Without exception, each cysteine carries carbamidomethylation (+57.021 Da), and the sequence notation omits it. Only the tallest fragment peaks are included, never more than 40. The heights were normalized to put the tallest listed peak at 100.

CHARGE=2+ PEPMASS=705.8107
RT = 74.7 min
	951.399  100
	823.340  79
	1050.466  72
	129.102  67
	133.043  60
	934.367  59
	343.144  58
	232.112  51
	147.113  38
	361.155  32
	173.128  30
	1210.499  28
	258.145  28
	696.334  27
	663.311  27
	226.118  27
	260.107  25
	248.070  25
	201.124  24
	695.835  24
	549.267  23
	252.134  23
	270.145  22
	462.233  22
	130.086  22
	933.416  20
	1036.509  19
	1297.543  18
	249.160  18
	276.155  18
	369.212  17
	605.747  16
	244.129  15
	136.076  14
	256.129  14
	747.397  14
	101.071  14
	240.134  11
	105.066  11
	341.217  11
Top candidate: LSCVQCNSWEK (confident)
Molecular formula: C58H91N17O20S2
Calculated mass: 1409.6068 Da
Error: +0.1 ppm
Explained intensity: 75%
Bond coverage: 9 of 10
Protein match: Ly6/PLAUR domain-containing protein 8 (LYPD8, Q6UX82)
Taxon: Homo sapiens
Observed mass: 1409.607 Da
Residues the ladder does not order: L1-S2
Assigned peaks: 147.113 = y1+, 276.155 = y2+, 462.233 = y3+, 549.267 = y4+, 663.311 = y5+, 823.340 = y6+, 951.399 = y7+, 1050.466 = y8+, 1210.499 = y9+, 605.747 = y9++, 201.124 = b2+, 361.155 = b3+, 129.102 = y1-H2O+, 130.086 = y1-NH3+, 258.145 = y2-H2O+, 934.367 = y7-NH3+, 343.144 = b3-H2O+, 173.128 = a2+, 232.112 = int CV-CO, 248.070 = int SC, 260.107 = int CV, 101.071 = Q immonium, 133.043 = C(cam) immonium

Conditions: Sample source (organism): Homo sapiens. Experimental condition: material: colorectal tissue, microdissected cells (FFPE); clinical group: normal mucosa. MS2 fragmentation method: HCD.